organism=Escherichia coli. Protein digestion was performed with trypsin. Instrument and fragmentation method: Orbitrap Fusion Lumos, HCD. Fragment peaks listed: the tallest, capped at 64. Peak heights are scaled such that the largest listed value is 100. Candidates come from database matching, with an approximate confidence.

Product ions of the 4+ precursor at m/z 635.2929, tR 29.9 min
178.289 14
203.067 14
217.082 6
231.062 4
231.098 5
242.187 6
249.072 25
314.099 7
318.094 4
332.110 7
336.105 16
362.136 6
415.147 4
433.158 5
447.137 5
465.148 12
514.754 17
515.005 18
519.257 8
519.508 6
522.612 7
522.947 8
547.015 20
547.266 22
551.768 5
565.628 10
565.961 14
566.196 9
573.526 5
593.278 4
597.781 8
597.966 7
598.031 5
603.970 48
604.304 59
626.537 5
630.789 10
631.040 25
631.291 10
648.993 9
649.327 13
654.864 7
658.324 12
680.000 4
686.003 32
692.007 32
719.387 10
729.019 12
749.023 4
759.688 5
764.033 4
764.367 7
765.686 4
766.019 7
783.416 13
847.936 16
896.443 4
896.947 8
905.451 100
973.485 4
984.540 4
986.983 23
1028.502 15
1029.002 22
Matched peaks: none made
Candidate sequences: none found